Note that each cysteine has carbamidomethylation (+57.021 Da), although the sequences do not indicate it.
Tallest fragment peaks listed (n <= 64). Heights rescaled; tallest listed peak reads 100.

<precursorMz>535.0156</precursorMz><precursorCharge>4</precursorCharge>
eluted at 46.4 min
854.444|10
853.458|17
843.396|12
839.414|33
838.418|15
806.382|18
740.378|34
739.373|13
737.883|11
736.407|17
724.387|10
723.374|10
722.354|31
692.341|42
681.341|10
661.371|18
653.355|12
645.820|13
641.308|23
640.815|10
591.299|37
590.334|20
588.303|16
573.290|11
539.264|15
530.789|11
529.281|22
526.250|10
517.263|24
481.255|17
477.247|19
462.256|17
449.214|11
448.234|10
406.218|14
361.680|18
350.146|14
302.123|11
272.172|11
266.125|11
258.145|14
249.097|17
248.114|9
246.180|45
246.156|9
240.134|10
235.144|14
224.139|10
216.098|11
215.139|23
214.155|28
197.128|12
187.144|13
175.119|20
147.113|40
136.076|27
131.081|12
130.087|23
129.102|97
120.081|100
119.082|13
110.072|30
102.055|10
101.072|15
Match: QHTVTTTTKGENFTETDVK
Probability: 0.90
Modifications: none
Calculated monoisotopic mass: 2136.0335 Da
Precursor mass error: -0.1 ppm
Matched intensity: 47%
Cleavages seen: 7 of 18
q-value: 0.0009
Source protein: Major prion protein (Prnp, P04925)
Organism: Mus musculus
Peak annotations: 147.11 (y1+), 246.18 (y2+), 462.26 (y4+), 591.30 (y5+), 692.34 (y6+), 839.41 (y7+), 266.13 (b2+), 129.10 (y1-H2O+), 130.09 (y1-NH3+), 573.29 (y5-H2O+), 248.11 (b2-H2O+), 249.10 (b2-NH3+), 350.15 (b3-NH3+), 448.23 (b4-H2O+), 449.21 (b4-NH3+), 640.82 (b12-H2O++), 641.31 (b12-NH3++), 101.07 (a1+), 102.06 (E immonium), 110.07 (H immonium), 120.08 (F immonium)

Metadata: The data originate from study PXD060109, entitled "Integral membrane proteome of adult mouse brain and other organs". Sample from Mus musculus. The sample: genotype: wild type; material: forebrain; extract: integral membrane fraction (carbonate-extracted); time: adult. Digestion of the proteins employed trypsin.